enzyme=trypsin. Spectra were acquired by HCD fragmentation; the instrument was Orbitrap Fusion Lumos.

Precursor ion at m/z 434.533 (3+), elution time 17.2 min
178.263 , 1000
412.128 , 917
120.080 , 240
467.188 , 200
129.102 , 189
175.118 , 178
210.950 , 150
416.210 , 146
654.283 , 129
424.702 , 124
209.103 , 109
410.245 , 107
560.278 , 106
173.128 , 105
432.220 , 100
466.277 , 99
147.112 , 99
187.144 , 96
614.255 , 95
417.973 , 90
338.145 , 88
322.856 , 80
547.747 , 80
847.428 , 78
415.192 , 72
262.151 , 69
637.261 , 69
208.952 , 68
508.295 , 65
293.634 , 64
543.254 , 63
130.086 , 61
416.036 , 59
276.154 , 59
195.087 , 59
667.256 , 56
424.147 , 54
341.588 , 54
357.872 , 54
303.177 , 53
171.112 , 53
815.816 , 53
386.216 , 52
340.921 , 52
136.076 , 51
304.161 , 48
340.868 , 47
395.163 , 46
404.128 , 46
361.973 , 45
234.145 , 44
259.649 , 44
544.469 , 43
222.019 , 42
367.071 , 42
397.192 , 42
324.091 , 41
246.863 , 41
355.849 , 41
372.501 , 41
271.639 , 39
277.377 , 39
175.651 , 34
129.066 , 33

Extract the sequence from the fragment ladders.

The neutral mass calculated from the precursor m/z 434.533 and charge 3+ is 1300.577 Da.

We read the y series from the C-terminus, starting from water plus a proton (19.018):
y1 175.118: +156.100 = R
y2 304.161: +129.043 = E
y3 432.220: +128.059 = Q
y4 560.278: +128.058 = Q
Between the last y ion and the whole peptide (MH+): 741.31 = an open gap

Stepping through the b ions from the N-terminus, beginning from a proton (1.007):
b2 209.103: +208.096 = a gap that could be A + H
b3 338.145: +129.042 = E
b4 467.188: +129.043 = E
b5 614.255: +147.067 = F

The complement of y 560.278 lies 128.06 from b 614.255: Q

The steps fix (208.096 Da)EEFQQQER, where a mass stands for residues that they leave open.

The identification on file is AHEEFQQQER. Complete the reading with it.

208.096 Da is AH, whose residues add up to 208.096.
Whole peptide: calculated 1300.580 Da, measured 1300.577.

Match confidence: 0.99
Fragment ions:
175.118  y1
304.161  y2
432.220  y3
560.278  y4
209.103  b2
338.145  b3
467.188  b4
614.255  b5
415.192  y3-NH3
543.254  y4-NH3
271.639  y4-H2O++
120.080  imm F